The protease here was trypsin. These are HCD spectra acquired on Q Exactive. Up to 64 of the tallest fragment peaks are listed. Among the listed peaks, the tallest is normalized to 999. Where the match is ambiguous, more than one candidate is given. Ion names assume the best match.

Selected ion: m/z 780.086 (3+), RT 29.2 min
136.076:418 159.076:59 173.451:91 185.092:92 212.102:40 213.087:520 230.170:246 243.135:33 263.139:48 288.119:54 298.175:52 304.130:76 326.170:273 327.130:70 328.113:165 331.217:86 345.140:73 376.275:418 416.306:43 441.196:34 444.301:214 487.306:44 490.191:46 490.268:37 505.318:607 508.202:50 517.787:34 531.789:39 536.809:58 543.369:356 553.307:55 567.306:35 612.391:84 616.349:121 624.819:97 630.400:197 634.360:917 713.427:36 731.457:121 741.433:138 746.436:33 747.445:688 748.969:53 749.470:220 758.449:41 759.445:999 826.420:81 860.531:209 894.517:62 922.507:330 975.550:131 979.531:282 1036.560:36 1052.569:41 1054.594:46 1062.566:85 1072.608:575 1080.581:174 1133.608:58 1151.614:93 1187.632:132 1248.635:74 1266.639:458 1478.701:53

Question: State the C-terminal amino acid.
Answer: Residue: lysine (K).

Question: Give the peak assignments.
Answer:
y1 +K(tmt): 376.275
y2 +E: 505.318
y3 +E: 634.360
y4 +L: 747.445
y5 +L: 860.531
y6 +D: 975.550
y7 +P: 1072.608
y7²⁺: 536.809
y8 +D: 1187.632
b1 +(tmt)-T: 331.217
b2 +I: 444.301
b3 +V: 543.369
b4 +S: 630.400
b5 +E: 759.445
b6 +Y: 922.507
b7 +G: 979.531
b8 +T: 1080.581
b9 +A: 1151.614
b10 +D: 1266.639
y2-H2O: 487.306
y3-H2O: 616.349
y7-H2O: 1054.594
b4-H2O: 612.391
b5-H2O: 741.433
b8-H2O: 1062.566
b9-H2O: 1133.608
b10-H2O: 1248.635
a2: 416.306
a6: 894.517
internal GT: 159.076
internal DP-CO: 185.092
internal DP: 213.087
internal LE: 243.135
internal TAD: 288.119
internal PDL: 326.170
internal DPD: 328.113
internal GTAD: 345.140
internal DPDL: 441.196
imm. Y: 136.076
cleaved tag: 230.170

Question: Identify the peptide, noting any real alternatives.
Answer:
#1 (tmt)-TIVSEYGTADPDLLEEK(tmt) (99%)

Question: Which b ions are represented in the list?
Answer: b1, b2, b3, b4, b5, b6, b7, b8, b9 and b10.